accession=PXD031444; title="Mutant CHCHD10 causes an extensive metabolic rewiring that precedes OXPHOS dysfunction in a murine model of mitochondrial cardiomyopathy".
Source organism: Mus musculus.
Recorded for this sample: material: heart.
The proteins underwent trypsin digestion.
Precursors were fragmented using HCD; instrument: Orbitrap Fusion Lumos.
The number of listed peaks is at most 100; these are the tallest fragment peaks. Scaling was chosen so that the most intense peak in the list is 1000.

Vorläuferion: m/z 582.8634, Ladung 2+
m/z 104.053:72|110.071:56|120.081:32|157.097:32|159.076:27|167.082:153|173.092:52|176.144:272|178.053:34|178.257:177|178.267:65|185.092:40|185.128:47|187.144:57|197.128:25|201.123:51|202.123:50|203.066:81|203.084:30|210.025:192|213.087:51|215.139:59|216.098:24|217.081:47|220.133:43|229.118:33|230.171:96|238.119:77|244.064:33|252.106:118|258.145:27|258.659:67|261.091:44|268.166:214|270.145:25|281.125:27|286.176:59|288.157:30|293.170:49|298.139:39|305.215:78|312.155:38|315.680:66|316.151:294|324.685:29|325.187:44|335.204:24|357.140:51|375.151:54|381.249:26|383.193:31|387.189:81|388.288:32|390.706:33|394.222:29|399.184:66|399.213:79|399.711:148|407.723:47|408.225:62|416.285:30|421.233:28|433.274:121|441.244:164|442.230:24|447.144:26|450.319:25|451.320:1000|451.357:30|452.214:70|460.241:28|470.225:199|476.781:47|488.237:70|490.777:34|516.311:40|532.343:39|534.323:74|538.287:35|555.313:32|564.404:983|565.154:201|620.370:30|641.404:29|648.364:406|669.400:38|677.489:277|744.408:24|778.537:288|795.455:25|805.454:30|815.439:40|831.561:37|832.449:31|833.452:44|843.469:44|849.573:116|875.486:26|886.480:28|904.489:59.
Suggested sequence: SDIATLLK(+304.21) [confident]
Modifications: a TMTpro tag on K8 | Elemental formula: C46[13C]7H94N10[15N]2O16 | Mass error: +3.1 ppm | Share of listed intensity explained: 44%
Fragment annotation: [(451.320, "y1+"), (564.404, "y2+"), (677.489, "y3+"), (778.537, "y4+"), (849.573, "y5+"), (203.066, "b2+"), (316.151, "b3+"), (387.189, "b4+"), (488.237, "b5+"), (831.561, "y5-H2O+"), (416.285, "y5-H2O++"), (298.139, "b3-H2O+"), (470.225, "b5-H2O+"), (288.157, "a3+"), (460.241, "a5+"), (268.166, "int(IAT-H2O)"), (286.176, "int(IAT)"), (305.215, "cleaved tag")]